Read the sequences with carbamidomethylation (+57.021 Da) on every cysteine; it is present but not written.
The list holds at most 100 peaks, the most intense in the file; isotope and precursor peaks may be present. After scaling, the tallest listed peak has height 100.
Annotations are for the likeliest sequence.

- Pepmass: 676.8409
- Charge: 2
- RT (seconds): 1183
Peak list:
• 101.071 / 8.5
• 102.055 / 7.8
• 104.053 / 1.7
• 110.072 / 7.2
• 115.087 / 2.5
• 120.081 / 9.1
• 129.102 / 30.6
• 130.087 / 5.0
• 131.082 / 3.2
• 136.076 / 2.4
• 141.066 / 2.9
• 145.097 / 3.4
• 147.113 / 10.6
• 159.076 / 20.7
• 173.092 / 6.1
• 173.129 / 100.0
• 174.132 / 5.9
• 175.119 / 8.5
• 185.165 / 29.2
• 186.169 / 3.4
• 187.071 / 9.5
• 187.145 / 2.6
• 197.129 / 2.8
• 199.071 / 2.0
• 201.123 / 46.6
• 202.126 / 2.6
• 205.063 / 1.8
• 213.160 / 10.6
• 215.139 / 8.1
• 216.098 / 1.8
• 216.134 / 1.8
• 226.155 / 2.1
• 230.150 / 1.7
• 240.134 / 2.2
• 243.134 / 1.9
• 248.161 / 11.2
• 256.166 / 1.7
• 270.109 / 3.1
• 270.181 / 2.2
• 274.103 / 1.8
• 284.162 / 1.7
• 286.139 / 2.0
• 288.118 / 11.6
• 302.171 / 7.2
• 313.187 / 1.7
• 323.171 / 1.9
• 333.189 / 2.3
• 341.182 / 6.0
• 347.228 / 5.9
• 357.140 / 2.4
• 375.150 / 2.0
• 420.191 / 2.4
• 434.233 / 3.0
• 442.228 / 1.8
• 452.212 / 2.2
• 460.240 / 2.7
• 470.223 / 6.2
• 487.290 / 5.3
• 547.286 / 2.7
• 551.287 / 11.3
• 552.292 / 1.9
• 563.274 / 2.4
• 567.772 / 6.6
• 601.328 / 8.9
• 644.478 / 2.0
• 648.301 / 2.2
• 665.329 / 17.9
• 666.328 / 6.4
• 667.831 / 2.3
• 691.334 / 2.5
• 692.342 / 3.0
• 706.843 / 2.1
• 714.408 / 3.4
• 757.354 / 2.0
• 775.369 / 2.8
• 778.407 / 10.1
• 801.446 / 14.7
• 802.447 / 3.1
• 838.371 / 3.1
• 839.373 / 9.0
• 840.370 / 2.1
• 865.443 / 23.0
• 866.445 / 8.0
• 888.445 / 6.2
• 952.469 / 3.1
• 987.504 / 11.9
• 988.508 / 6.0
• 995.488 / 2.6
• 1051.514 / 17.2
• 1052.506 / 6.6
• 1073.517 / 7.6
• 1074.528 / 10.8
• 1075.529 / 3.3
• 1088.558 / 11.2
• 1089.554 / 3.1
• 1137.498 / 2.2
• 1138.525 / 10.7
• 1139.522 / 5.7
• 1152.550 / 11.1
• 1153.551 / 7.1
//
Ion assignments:
102.055,imm E
104.053,imm M
129.102,y1-H2O
130.087,y1-NH3
131.082,int(TG-CO)
141.066,int(TG-H2O)
147.113,y1
159.076,int(TG)
173.129,a2
174.132,a2 isotope
187.071,int(GE)
187.145,int(LT-CO)
197.129,int(LT-H2O)
201.123,b2
202.126,b2 isotope
205.063,int(GM[Oxidation])
215.139,int(LT)
230.150,y2-H2O
248.161,y2
270.109,int(TGE-H2O)
274.103,int(GES)
284.162,b3-H2O
288.118,int(TGE)
302.171,b3
341.182,b4-H2O
347.228,y3
375.150,int(TGES)
470.223,b5-H2O
487.290,y5-CH4SO
551.287,y5
552.292,y5 isotope
567.772,y11-H2O++
601.328,y6-CH4SO
648.301,y6-NH3
665.329,y6
666.328,y6 isotope
667.831,precursor-H2O++
778.407,y7
801.446,y8-CH4SO
802.447,y8-CH4SO isotope
865.443,y8
866.445,y8 isotope
987.504,y10-CH4SO
988.508,y10-CH4SO isotope
1051.514,y10
1088.558,y11-CH4SO
1089.554,y11-CH4SO isotope
1152.550,y11
1153.551,y11 isotope
Sequences that fit:
#1 SLTGESLNGM[Oxidation]VTK (prob. 0.99)
PTMs: oxidation on M10
Elemental formula: C55H97N15O22S
Calculated mass: 1351.6653 Da
Error: +1.4 ppm
Explained intensity: 69%
From protein: Probable helicase with zinc finger domain (HELZ, P42694)
Residues: 118-130
Neutral mass: 1351.667 Da
Order not shown by the fragments: S1-L2, G4-E5, G9-M10

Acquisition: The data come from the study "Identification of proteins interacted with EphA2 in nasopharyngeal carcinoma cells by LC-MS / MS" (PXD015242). Organism: Homo sapiens. The sample: strain: 5-8F nasopharyngeal carcinoma cell line; material: cell lysate; health: nasopharyngeal carcinoma; extract: anti-EphA2 co-immunoprecipitate, SDS-PAGE in-gel tryptic digest. The digestion used trypsin. These are HCD spectra acquired on Q Exactive.